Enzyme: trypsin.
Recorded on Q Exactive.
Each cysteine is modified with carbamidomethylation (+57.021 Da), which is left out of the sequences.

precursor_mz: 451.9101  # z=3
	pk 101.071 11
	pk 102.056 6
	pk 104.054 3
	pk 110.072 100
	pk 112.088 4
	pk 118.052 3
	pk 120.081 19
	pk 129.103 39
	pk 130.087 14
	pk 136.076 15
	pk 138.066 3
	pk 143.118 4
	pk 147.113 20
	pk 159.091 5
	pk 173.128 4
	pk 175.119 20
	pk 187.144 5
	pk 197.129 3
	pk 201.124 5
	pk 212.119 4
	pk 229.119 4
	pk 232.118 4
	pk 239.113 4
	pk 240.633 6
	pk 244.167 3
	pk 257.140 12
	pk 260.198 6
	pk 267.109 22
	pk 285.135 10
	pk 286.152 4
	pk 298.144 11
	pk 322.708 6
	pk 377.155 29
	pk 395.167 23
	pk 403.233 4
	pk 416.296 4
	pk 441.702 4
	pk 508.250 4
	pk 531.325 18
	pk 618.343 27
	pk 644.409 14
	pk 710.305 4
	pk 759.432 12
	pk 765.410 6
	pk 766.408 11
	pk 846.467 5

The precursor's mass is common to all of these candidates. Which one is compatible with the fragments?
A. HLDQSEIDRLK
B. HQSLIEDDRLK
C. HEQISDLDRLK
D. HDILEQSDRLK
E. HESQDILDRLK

The answer is HEQISDLDRLK, option C.

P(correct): 99%
Assignments:
101.07: Imm-Q
102.06: Imm-E
110.07: Imm-H
112.09: Imm-R-NH3
129.10: y1-H2O
130.09: y1-NH3
147.11: y1
173.13: int IS-CO
201.12: int IS
229.12: int DL
239.11: a2
260.20: y2
267.11: b2
298.14: b5^2+
322.71: y5^2+
377.16: b3-H2O
395.17: b3
416.30: y3
508.25: b4
531.33: y4
644.41: y5
710.31: b6
759.43: y6
846.47: y7